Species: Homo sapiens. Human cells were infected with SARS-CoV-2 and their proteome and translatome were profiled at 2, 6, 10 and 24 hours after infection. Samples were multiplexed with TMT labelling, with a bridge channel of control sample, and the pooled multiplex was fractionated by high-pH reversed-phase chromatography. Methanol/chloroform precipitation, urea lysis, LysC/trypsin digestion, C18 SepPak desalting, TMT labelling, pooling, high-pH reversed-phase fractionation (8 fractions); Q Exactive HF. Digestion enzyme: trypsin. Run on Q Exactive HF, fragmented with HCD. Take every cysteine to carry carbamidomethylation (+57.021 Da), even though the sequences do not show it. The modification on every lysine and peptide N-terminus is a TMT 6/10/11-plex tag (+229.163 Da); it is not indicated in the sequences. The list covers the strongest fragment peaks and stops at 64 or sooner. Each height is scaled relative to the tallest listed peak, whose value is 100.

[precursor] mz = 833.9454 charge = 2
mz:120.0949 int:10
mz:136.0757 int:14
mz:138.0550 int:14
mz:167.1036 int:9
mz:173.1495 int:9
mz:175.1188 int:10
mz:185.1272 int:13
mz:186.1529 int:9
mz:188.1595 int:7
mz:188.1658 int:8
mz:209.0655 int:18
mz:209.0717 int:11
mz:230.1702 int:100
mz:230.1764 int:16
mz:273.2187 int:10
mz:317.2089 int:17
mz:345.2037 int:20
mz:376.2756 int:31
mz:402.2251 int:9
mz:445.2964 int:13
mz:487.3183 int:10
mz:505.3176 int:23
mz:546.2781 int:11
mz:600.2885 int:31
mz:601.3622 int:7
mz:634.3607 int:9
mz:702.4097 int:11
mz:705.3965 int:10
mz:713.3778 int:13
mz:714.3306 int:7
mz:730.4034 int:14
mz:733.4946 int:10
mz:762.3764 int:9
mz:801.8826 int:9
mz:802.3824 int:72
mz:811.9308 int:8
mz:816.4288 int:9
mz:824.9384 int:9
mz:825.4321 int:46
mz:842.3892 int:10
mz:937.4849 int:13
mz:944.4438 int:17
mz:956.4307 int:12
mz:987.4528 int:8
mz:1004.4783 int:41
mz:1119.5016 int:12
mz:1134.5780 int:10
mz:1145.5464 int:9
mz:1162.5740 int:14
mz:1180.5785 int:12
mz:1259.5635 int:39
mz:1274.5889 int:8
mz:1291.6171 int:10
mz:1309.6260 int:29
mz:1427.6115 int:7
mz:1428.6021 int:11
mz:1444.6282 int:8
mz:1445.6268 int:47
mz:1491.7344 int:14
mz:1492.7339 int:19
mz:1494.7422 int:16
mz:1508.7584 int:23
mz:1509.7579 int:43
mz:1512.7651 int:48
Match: TRNEMTAEEK - high
Calculated mass: 1665.8762 Da | Intensity explained: 31% | Backbone bonds with an ion: 7 of 9 | Protein match: FACT complex subunit SPT16 (SUPT16H, Q9Y5B9) | Residues: 464-473 | Observed mass: 1665.876 Da
Peak assignments: 230.1702 [cleaved tag] | 376.2756 [y_1] | 487.3183 [b_2] | 505.3176 [y_2] | 601.3622 [b_3] | 634.3607 [y_3] | 702.4097 [a_4] | 705.3965 [y_4] | 713.3778 [b_4-NH3] | 730.4034 [b_4] | 824.9384 [precursor-H2O++] | 825.4321 [precursor-NH3++] | 937.4849 [y_6] | 1134.5780 [a_8] | 1145.5464 [b_8-NH3] | 1162.5740 [b_8] | 1180.5785 [y_8] | 1274.5889 [b_9-NH3] | 1291.6171 [b_9]